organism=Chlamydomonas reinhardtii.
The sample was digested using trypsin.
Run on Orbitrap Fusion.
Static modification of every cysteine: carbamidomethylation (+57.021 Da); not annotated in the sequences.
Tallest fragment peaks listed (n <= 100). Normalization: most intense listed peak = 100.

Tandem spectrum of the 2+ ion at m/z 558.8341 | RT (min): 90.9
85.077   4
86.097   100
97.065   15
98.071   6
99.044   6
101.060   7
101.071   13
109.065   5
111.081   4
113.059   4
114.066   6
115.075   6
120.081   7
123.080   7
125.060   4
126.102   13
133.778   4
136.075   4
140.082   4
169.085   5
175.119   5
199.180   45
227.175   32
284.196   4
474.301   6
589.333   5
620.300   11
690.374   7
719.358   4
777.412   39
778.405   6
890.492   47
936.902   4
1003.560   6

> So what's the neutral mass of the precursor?
A neutral mass of 1115.654 Da follows from (m/z − 1.00728) × 2.

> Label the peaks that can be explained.
* 86.097 = imm L/I
* 175.119 = y1
* 199.180 = a2
* 227.175 = b2
* 474.301 = y4
* 589.333 = y5
* 690.374 = y6
* 777.412 = y7
* 890.492 = y8
* 1003.560 = y9

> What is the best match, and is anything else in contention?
{"ILISTDVLSR": "99%"}